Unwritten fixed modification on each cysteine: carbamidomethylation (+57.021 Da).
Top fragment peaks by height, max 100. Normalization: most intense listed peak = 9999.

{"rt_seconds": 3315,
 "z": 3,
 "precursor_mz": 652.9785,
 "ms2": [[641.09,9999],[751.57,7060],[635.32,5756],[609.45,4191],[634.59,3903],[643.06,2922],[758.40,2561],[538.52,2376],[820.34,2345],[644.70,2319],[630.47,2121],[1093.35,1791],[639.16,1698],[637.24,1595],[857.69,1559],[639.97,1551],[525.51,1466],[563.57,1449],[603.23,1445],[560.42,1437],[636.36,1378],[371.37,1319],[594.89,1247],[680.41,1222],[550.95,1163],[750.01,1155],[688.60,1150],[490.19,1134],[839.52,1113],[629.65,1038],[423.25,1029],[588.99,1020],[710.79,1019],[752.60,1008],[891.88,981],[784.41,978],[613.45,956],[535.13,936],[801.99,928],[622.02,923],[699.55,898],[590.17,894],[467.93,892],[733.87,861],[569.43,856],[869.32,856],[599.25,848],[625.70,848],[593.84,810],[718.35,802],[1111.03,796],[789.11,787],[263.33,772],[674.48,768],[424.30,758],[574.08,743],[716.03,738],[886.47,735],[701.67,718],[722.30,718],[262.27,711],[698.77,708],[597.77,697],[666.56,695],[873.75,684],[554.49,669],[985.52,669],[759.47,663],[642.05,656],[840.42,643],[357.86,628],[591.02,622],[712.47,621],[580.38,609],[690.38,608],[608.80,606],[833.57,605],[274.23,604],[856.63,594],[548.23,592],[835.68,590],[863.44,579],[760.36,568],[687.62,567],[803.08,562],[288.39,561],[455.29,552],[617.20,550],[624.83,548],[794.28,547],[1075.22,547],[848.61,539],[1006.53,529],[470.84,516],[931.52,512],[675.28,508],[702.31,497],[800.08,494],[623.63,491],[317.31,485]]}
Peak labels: 262.27: y2+; 609.45: y5+; 680.41: y6+; 751.57: y7+; 569.43: y11++; 643.06: y12++; 699.55: y13++; 750.01: y14++; 560.42: b5+; 1006.53: b9+; 710.79: b14++; 630.47: b12-H2O++; 538.52: y4+ or b10-H2O++; 752.60: y7+ isotope
Candidate peptides: {"ELSETLFADSIAAAM[Oxidation]ESR": 0.99}
Intensity explained: 23%
Backbone bonds with an ion: 10 of 17
Measured neutral mass: 1955.914 Da
Order taken from the database: E1-E4, A8-D9, S10-I11, M15-E16, S17-R18

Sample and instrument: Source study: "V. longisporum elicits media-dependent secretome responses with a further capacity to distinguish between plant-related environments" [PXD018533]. The sample was obtained from Verticillium longisporum. The study compares the secreted proteins (exoproteome) of the vascular plant pathogen Verticillium longisporum grown in different media, including non-plant media, pectin-rich simulated xylem medium and xylem sap extracted from Brassica napus. Pre-grown mycelium was shifted into each medium for four days, and supernatant proteins were analysed by gel-based label-free LC-MS/MS. Sample conditions: strain: Vl43; material: culture supernatant (exoproteome); medium: simulated xylem medium; time: 4 days in test medium after 4 days pre-culture. Proteins were cut into peptides with trypsin. Setup: LTQ Orbitrap Velos, CID. The fragment scans are low resolution (about ±0.5 m/z).